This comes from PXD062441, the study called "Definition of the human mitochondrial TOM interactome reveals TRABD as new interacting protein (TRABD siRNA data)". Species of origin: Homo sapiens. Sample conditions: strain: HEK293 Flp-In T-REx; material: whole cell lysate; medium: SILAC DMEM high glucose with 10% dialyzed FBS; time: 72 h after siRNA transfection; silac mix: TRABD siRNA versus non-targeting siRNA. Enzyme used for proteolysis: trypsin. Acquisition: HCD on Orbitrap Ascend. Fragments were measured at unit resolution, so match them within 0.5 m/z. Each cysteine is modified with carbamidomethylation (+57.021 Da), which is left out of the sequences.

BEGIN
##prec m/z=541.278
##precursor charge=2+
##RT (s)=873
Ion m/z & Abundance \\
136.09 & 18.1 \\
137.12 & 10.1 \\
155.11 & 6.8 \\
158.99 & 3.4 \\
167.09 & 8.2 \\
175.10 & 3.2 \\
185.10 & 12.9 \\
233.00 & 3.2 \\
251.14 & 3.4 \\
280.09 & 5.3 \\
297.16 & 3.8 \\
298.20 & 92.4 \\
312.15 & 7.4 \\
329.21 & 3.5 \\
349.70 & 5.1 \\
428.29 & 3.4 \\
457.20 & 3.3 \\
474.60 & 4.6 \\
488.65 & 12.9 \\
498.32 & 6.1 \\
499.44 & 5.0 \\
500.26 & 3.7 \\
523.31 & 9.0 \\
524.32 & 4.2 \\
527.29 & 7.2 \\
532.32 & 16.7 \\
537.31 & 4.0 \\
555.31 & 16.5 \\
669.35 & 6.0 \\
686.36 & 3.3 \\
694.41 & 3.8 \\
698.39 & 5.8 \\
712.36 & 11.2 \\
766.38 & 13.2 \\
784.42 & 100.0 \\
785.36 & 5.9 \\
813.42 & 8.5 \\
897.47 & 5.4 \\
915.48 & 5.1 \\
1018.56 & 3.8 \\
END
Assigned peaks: y1 +R[Label:13C(6)15N(4)] 185.10 | y2 +I 298.20 | y8 915.48 | b5 555.31 | b6 +N 669.35 | b7 +D 784.42 | y1-H2O 167.09 | y6-NH3 712.36 | b5-H2O 537.31 | b7-H2O 766.38 | prec-H2O^2 532.32 | b7 M+1 785.36
Best hit: R[Label:13C(6)15N(4)]SVSDNDIR[Label:13C(6)15N(4)] (99%)
Modifications: a heavy SILAC label on R1 and a heavy SILAC label on R9; Formula: C29[13C]12H72N8[15N]8O17; Monoisotopic mass: 1080.5427 Da; Intensity explained: 64%; Backbone bonds with an ion: 5 of 8; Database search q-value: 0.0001; Source protein: Transitional endoplasmic reticulum ATPase (VCP, P55072); Protein positions: 745-753; Protein's organism: Homo sapiens; Observed mass: 1080.541 Da